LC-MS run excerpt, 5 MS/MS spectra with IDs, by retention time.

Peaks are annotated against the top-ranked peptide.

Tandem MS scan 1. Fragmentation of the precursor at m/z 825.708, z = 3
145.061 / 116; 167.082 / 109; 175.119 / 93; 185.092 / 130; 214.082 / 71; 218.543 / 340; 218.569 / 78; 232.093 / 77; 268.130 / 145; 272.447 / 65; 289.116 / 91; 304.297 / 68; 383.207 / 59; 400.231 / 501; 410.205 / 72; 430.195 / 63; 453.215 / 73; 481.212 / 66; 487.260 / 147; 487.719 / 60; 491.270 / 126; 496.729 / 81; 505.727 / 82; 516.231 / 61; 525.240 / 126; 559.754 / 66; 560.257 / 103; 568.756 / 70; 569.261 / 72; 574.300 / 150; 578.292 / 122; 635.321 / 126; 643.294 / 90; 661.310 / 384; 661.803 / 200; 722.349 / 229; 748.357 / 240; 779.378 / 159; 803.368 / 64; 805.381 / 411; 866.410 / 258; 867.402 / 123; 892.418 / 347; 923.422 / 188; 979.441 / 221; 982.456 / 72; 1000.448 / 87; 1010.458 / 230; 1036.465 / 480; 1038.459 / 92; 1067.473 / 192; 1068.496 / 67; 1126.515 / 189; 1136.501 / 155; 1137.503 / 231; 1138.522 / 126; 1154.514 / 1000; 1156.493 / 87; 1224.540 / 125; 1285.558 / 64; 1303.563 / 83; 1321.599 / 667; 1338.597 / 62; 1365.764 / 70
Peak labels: 175.12: y1, 400.23: y4, 487.26: y5, 574.30: y6, 748.36: y8, 805.38: y9, 892.42: y10, 979.44: y11, 1036.47: y12, 1137.50: y13, 569.26: y13 2+, 1224.54: y14, 1321.60: y15, 661.31: y15 2+, 491.27: b3, 578.29: b4, 635.32: b5, 722.35: b6, 779.38: b7, 866.41: b8, 923.42: b9, 1010.46: b10, 1067.47: b11, 1154.51: b12, 1338.60: b14, 383.21: y4-NH3, 481.21: y11-H2O 2+, 560.26: y13-H2O 2+, 1303.56: y15-H2O, 1136.50: b12-H2O, 1126.52: a12, 145.06: internal SG, 167.08: internal SP-H2O, 185.09: internal SP, 214.08: internal SSG-H2O, 232.09: internal SSG, 289.12: internal SGSG, 430.20: internal PSTGS
Peptide call: (tmt)-SSSSGSGSGSGSPSTGSSGSSSSPGAR
Posterior probability: 0.99
Other candidates: n/a

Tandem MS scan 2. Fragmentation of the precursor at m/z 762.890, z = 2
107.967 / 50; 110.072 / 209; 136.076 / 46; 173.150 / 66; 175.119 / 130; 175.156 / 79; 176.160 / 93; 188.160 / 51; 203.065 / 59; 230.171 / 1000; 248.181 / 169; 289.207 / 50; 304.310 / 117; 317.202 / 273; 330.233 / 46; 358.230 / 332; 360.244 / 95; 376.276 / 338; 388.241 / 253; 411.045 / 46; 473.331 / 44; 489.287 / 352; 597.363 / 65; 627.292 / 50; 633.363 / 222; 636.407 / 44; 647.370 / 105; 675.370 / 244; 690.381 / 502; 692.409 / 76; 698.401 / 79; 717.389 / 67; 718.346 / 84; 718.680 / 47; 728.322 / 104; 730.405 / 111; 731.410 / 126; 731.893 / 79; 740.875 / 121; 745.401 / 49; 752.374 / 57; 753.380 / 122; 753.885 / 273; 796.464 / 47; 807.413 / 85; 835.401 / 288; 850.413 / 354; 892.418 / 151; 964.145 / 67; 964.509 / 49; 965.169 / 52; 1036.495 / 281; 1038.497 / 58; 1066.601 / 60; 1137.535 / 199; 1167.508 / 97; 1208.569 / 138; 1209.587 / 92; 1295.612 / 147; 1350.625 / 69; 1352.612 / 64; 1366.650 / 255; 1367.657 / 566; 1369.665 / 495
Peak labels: 376.28: y1, 633.36: y3, 690.38: y4, 850.41: y5, 1036.50: y6, 1137.54: y7, 1208.57: y8, 317.20: b1, 388.24: b2, 489.29: b3, 675.37: b4, 835.40: b5, 892.42: b6, 289.21: a1, 360.24: a2, 647.37: a4, 753.89: precursor-H2O 2+, 230.17: intact tag
Peptide call: (tmt)-SATWC(cam)GPC(cam)K(tmt)
Posterior probability: 0.99
Other candidates: n/a

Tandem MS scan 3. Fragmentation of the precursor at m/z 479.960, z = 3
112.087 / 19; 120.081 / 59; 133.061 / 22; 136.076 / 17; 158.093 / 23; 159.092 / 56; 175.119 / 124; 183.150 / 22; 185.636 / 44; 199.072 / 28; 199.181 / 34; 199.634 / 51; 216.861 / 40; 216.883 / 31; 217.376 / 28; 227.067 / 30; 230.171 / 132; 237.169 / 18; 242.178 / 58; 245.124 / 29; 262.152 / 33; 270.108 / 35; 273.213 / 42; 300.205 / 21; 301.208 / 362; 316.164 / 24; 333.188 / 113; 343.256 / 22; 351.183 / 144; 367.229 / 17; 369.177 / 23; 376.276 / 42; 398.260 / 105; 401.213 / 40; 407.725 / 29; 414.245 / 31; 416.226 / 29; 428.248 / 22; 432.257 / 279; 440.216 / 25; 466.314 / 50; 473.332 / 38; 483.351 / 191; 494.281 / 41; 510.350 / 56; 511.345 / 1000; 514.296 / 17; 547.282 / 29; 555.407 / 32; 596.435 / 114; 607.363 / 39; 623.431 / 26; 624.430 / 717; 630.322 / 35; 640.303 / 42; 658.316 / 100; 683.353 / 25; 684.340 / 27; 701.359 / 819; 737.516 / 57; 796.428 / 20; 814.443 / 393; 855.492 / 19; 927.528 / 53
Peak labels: 175.12: y1, 262.15: y2, 333.19: y3, 432.26: y4, 547.28: y5, 630.32: y6, 701.36: y7, 351.18: y7 2+, 814.44: y8, 407.73: y8 2+, 927.53: y9, 301.21: b1, 398.26: b2, 511.35: b3, 624.43: b4, 737.52: b5, 158.09: y1-NH3, 245.12: y2-NH3, 316.16: y3-NH3, 414.25: y4-H2O, 683.35: y7-H2O, 796.43: y8-H2O, 273.21: a1, 483.35: a3, 596.44: a4, 199.07: internal T(-h2o)D, 270.11: internal AT(-h2o)D, 369.18: internal AT(-h2o)DV, 112.09: Imm-R-NH3, 230.17: intact tag
Peptide call: (tmt)-APILIAT(-h2o)DVASR
Posterior probability: 0.85
Other candidates: n/a

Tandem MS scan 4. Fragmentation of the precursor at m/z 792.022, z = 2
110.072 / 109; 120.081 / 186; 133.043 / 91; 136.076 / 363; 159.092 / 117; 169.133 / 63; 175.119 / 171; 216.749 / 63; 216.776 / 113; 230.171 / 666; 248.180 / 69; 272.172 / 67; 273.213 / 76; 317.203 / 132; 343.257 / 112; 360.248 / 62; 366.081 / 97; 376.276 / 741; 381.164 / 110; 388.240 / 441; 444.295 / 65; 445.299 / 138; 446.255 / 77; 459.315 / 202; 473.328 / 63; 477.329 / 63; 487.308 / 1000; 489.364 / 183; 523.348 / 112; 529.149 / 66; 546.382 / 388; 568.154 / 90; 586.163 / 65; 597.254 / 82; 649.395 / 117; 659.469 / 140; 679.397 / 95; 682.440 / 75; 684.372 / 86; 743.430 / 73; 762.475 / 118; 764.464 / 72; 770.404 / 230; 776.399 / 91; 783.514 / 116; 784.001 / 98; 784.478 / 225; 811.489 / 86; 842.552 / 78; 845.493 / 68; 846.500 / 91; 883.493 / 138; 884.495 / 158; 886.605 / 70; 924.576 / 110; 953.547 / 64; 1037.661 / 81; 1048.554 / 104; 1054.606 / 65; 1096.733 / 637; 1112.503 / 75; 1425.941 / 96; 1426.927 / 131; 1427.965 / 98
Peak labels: 376.28: y1, 489.36: y2, 546.38: y3, 659.47: y4, 886.61: y6, 1096.73: y8, 317.20: b1, 388.24: b2, 487.31: b3, 811.49: b6, 924.58: b7, 1037.66: b8, 360.25: a2, 459.32: a3, 783.51: precursor-NH3 2+, 230.17: intact tag
Peptide call: (tmt)-SAVPLNLIGLK(tmt)
Posterior probability: 0.99
Other candidates: n/a

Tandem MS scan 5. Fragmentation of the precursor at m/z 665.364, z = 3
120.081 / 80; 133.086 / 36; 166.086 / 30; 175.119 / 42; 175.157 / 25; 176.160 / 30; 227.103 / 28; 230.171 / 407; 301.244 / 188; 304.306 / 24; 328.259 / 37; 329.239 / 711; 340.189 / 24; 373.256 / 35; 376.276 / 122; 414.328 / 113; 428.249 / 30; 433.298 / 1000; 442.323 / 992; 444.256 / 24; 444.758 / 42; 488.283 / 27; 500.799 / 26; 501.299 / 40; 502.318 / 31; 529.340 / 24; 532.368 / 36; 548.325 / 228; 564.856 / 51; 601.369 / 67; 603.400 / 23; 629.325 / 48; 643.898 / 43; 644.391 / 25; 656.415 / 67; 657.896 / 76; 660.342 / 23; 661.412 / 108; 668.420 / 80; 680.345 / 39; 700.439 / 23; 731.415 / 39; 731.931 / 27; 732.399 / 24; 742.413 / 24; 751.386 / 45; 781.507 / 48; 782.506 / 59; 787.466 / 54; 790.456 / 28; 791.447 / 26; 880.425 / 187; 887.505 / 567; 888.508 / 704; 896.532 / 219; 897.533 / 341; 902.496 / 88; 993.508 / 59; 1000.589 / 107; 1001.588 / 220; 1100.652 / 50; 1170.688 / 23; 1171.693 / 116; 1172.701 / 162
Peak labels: 175.12: y1, 373.26: y3, 488.28: y4, 601.37: y5, 700.44: y6, 787.47: y7, 902.50: y8, 680.35: b4, 751.39: b5, 880.43: b6, 993.51: b7, 230.17: intact tag
Peptide call: (tmt)-YTEGAELVDSVLDVVR
Posterior probability: 0.90
Other candidates: n/a

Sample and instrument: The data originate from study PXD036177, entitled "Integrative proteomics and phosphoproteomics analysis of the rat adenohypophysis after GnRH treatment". The biological material was derived from Rattus norvegicus. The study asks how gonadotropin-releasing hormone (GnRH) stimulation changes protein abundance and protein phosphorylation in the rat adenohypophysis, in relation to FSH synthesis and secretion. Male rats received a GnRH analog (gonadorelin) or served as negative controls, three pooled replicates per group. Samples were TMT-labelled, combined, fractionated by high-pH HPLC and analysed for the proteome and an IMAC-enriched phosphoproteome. Experimental condition: material: adenohypophysis; multiplexed conditions: negative control and GnRH (gonadorelin) treated. The proteins underwent trypsin digestion. MS/MS on Q Exactive HF, fragmentation by HCD.